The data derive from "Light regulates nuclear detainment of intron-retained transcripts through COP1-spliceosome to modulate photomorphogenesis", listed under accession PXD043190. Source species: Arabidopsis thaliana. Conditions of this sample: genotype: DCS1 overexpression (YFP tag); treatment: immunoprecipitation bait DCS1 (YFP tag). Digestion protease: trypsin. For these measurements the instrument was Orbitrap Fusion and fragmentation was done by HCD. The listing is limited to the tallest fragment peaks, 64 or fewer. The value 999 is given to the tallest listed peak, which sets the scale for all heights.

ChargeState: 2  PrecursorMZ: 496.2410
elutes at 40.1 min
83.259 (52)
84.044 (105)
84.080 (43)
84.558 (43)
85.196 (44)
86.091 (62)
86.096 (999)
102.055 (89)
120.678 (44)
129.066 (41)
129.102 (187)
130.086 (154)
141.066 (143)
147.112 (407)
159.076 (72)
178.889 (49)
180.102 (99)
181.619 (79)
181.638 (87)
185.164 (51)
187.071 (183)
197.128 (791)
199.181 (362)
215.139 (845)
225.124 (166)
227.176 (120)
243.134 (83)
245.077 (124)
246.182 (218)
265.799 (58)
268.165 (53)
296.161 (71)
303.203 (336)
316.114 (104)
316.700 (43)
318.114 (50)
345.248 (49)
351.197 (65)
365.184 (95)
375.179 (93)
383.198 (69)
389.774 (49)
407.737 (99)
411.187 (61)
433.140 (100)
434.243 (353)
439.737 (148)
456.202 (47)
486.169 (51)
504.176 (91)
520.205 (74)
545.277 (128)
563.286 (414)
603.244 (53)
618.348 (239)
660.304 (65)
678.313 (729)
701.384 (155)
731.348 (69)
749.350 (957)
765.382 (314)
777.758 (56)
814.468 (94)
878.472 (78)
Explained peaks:
| m/z | ion |
|---|---|
| 147.112 | y1 |
| 246.182 | y2 |
| 303.203 | y3 |
| 434.243 | y4 |
| 563.286 | y5 |
| 678.313 | y6 |
| 749.350 | y7 |
| 375.179 | y7^2 |
| 243.134 | b2 |
| 129.102 | y1-18 |
| 130.086 | y1-17 |
| 545.277 | y5-18 |
| 660.304 | y6-18 |
| 225.124 | b2-18 |
| 296.161 | b3-18 |
| 411.187 | b4-18 |
| 102.055 | a1 |
| 215.139 | a2 |
| 159.076 | internal-AD-28 |
| 187.071 | internal-AD |
| 245.077 | internal-DE |
| 316.114 | internal-ADE |
| 318.114 | internal-EMG |
| 433.140 | internal-DEMG |
| 84.044 | immonium E-18 |
| 84.080 | immonium K-17 |
| 86.096 | immonium L/I |
Proposed peptide: ELADEMGVK
Match confidence: near certain, 99%
Alternative assignments: none found
Elemental formula: C41H70N10O16S; Theoretical neutral mass: 990.4692 Da; Matched intensity: 63%; Bond coverage: 7 of 8; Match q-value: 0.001; Neutral mass: 990.467 Da; Order not shown by the fragments: E1-L2